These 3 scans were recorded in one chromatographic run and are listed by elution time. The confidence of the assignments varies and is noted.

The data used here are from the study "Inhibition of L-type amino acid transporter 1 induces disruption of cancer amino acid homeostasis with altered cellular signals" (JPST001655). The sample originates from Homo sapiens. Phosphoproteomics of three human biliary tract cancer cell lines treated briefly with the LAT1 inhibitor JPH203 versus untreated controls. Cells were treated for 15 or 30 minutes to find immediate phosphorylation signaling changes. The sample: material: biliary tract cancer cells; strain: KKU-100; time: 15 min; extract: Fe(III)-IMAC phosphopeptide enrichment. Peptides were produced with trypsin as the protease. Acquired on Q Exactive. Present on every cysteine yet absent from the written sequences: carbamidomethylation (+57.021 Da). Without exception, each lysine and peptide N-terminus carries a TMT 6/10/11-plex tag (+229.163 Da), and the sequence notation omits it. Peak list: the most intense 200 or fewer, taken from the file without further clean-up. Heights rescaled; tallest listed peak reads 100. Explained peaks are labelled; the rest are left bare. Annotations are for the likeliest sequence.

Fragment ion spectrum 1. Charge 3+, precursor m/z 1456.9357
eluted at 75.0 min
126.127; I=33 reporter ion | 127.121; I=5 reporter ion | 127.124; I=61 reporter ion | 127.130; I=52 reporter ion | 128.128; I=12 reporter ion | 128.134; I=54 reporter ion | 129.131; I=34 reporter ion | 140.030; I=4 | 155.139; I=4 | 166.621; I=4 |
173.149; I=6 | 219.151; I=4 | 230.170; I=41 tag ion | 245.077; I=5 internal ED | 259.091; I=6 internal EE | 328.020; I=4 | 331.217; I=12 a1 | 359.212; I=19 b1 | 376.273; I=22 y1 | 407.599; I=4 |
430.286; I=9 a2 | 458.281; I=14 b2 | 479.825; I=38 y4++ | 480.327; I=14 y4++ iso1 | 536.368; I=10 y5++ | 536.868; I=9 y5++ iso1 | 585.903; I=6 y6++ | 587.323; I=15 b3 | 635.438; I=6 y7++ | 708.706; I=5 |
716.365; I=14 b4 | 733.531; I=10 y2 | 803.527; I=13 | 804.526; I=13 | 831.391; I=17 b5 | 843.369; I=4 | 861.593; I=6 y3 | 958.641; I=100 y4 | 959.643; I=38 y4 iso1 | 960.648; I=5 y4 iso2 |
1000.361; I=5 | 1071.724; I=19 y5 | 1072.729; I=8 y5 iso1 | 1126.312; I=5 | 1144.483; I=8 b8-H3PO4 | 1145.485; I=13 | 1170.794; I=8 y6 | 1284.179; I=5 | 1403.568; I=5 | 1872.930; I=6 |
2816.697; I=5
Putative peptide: EVEEDS(+79.97)EDEEMS(+79.97)EDEEDDS(+79.97)SGEEVVIPQKK (confidence 30%) / EVEEDS(+79.97)EDEEMS(+79.97)EDEEDDSS(+79.97)GEEVVIPQKK (confidence 25%) / EVEEDS(+79.97)EDEEMSEDEEDDS(+79.97)S(+79.97)GEEVVIPQKK (confidence 25%)
Too few site-determining ions to place the modification firmly.
Neutral mass: 4367.785 Da

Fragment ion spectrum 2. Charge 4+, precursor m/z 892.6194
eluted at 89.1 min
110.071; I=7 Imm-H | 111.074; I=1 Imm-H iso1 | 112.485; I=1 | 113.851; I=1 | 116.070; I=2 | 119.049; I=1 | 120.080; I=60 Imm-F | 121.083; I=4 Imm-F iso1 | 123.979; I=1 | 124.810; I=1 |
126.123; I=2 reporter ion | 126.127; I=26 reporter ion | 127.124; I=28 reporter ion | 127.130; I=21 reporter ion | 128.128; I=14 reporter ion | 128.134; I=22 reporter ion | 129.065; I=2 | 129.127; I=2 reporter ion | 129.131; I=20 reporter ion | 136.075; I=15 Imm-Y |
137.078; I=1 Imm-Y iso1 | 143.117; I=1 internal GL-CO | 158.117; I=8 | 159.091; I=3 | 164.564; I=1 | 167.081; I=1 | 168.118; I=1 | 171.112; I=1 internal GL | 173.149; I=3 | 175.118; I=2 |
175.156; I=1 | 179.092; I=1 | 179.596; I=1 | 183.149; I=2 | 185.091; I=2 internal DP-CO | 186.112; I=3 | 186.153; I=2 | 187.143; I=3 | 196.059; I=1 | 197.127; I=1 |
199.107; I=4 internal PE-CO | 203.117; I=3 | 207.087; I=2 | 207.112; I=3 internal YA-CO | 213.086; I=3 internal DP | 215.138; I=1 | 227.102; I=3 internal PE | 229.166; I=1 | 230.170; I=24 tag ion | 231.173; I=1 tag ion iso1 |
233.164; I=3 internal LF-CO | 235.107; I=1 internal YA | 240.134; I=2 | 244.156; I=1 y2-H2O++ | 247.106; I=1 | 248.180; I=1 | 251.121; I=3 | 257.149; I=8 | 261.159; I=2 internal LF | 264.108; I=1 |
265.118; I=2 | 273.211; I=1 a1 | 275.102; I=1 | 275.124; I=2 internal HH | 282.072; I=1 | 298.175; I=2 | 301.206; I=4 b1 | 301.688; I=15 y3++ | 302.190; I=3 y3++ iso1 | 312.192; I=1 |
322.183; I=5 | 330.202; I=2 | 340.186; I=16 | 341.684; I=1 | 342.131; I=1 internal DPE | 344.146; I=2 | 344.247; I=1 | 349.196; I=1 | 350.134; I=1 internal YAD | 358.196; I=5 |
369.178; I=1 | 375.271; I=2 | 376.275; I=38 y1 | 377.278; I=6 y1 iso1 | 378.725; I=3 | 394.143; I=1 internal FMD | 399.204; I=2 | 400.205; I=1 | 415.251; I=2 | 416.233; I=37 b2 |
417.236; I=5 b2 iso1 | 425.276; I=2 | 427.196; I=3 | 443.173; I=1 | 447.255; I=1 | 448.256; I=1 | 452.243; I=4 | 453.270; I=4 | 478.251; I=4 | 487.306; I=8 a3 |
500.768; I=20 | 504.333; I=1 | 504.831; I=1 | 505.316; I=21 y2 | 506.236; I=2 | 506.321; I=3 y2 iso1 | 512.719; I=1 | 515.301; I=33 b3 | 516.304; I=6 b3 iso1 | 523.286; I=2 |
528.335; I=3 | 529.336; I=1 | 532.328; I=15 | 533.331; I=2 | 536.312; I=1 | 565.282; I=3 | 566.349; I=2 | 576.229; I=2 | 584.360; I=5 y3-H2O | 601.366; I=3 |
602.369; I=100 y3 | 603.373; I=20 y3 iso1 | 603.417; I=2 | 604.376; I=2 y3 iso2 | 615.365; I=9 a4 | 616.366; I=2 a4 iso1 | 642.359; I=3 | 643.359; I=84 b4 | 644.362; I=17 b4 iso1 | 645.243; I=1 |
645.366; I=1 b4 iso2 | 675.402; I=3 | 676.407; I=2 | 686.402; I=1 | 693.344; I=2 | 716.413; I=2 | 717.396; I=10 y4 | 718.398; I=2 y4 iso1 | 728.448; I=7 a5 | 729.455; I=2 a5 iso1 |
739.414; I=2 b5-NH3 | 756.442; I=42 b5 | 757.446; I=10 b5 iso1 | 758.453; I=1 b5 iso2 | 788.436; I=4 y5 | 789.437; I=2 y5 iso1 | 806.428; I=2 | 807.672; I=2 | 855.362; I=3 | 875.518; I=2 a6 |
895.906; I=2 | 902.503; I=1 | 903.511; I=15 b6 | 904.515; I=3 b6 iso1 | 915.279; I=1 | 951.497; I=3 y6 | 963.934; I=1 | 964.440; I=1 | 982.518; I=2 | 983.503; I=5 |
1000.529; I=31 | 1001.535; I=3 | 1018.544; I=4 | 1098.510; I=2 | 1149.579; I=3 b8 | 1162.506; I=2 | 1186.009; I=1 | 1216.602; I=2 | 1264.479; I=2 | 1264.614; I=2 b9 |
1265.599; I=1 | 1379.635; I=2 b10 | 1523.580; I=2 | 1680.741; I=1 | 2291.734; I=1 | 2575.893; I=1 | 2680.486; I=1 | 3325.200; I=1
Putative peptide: ADVQLFMDDDS(+79.97)YS(+79.97)HHS(+79.97)GLEYADPEK (confidence 30%) / ADVQLFMDDDSY(+79.97)S(+79.97)HHS(+79.97)GLEYADPEK (confidence 20%) / ADVQLFMDDDS(+79.97)Y(+79.97)SHHS(+79.97)GLEYADPEK (confidence 20%) / ADVQLFMDDDS(+79.97)Y(+79.97)S(+79.97)HHSGLEYADPEK (confidence 15%)
Too few site-determining ions to place the modification firmly.
Neutral mass: 3566.448 Da

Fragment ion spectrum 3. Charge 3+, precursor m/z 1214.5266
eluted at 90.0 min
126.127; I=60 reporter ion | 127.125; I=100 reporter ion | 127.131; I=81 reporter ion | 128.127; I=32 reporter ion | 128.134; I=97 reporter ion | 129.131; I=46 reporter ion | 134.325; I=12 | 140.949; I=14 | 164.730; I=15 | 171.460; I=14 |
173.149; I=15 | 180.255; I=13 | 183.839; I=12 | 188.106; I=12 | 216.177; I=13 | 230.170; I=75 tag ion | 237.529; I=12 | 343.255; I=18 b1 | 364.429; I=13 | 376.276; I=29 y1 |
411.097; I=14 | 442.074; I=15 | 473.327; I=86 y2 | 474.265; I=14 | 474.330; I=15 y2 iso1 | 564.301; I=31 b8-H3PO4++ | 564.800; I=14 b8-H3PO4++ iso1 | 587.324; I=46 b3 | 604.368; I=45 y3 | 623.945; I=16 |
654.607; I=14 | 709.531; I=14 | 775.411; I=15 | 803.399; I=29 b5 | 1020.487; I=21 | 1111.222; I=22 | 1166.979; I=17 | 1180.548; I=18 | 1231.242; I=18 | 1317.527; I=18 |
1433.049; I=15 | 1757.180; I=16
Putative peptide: LEDSEVRS(+79.97)VASNQSEMEFS(+79.97)S(+79.97)LQDMPK (confidence 20%) / LEDSEVRS(+79.97)VASNQS(+79.97)EMEFSS(+79.97)LQDMPK (confidence 15%) / LEDSEVRS(+79.97)VAS(+79.97)NQSEMEFSS(+79.97)LQDMPK (confidence 15%) / LEDSEVRS(+79.97)VASNQS(+79.97)EMEFS(+79.97)SLQDMPK (confidence 10%)
Too few site-determining ions to place the modification firmly.
Neutral mass: 3640.558 Da